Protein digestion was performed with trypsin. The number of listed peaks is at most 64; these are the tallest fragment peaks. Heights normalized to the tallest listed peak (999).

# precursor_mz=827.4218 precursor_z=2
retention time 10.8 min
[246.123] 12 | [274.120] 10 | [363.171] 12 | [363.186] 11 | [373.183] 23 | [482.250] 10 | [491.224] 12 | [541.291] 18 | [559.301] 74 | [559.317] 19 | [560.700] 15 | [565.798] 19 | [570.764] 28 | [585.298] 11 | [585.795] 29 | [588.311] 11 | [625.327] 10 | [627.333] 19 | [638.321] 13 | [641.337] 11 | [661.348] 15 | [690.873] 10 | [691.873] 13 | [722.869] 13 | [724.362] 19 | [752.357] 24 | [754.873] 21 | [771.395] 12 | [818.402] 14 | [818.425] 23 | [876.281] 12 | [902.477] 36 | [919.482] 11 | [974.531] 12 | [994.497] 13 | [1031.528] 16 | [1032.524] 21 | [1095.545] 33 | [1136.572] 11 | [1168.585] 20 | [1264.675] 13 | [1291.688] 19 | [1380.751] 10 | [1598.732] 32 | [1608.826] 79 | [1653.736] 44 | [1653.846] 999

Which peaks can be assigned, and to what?
363.19 y(3) +SEK, 559.30 y(5) +PV, 902.48 y(7) +K[Glutaryl]T, 1031.53 y(8) +E, 1168.59 y(9) +H, 641.34 y(10)^2 +L, 1380.75 y(11) +V, 690.87 y(11)^2, 274.12 b(2) +LC[Carbamidomethyl], 373.18 b(3) +V, 994.50 b(7), 1095.55 b(8) +T, 1291.69 b(10) +PV, 541.29 y(5)-H2O, 246.12 a(2), 818.43 precursor-H2O^2, 1653.85 precursor

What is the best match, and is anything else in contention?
{"LC[Carbamidomethyl]VLHEK[Glutaryl]TPVSEK": "probable, 90%"}